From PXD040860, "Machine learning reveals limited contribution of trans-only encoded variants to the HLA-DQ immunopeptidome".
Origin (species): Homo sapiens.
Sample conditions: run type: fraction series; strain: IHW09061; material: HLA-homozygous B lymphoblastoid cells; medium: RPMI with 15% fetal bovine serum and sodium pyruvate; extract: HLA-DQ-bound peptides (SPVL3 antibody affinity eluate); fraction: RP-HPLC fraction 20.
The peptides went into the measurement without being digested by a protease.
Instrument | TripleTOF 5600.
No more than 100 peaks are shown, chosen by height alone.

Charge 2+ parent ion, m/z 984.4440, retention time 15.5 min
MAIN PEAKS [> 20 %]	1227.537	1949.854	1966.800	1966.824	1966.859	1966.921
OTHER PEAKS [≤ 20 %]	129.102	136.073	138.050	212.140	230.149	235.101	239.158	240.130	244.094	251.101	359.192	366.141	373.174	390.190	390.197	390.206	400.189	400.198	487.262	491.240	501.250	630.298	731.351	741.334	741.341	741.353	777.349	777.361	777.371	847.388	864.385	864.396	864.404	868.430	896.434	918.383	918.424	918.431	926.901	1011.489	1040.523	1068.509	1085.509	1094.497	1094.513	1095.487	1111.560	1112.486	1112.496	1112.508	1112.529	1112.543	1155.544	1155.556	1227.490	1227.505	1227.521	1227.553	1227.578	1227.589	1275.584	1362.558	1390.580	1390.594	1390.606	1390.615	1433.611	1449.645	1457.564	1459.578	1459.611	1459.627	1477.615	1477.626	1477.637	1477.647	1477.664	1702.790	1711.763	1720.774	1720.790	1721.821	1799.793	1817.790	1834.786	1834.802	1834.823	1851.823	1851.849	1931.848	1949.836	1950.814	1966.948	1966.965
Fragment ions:
m/z 1227.521: b10
m/z 1834.823: y15-H2O
m/z 1817.790: b15-H2O
m/z 390.197: y3
m/z 136.073: immonium Y
m/z 1112.496: b9
m/z 1390.594: b11
m/z 244.094: b2
m/z 777.349: b6
m/z 1449.645: y12-H2O
m/z 864.385: b7
m/z 491.240: y4
m/z 1011.489: b8
m/z 373.174: y3-NH3
m/z 1095.487: b9-NH3
m/z 630.298: b5
m/z 918.424: b15^2+
m/z 1477.626: b12
m/z 501.250: b4
m/z 400.198: b3
m/z 926.901: y15^2+
m/z 1094.497: b9-H2O
m/z 847.388: b7-NH3
m/z 1459.611: b12-H2O
m/z 741.341: y6
Top candidate: DQRTEFSFTDYSTKEN
ID confidence: 99%
Runners-up: n/a
PTMs: none
Chemical formula: C84H122N22O33
Precursor mass error: +9.6 ppm
Matched intensity: 17%
Cleavages seen: 14 of 15
Species: Homo sapiens
Measured neutral mass: 1966.873 Da
Order taken from the database: K14-E15